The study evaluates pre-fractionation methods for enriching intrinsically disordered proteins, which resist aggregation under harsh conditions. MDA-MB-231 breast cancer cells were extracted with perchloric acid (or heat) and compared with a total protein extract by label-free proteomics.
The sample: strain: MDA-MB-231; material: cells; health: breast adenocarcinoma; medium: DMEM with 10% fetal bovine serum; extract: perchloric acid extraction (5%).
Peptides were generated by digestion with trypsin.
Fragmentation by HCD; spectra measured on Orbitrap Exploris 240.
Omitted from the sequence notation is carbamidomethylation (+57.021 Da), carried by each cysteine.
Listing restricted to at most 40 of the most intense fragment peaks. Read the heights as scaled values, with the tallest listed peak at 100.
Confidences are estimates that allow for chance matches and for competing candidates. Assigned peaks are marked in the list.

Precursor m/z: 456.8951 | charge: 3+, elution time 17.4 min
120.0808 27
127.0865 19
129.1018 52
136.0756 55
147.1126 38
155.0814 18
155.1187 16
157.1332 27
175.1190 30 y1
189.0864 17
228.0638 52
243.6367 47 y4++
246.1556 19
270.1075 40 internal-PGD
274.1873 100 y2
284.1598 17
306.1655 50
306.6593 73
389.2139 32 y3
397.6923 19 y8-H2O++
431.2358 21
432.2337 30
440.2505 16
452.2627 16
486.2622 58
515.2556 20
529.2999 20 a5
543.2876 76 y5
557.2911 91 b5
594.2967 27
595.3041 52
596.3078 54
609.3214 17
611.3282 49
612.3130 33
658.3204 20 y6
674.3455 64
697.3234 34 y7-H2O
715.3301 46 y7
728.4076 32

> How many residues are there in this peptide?
The peptide is 13 residues long.

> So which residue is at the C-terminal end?
Residue: arginine (R).

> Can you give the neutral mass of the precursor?
Take the m/z, subtract 1.00728, multiply what remains by 3, and you get 1367.663 Da.

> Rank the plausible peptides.
KIEDAPGDGPDVR
Estimated confidence: 99%
Could also be: -

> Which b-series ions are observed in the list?
b5.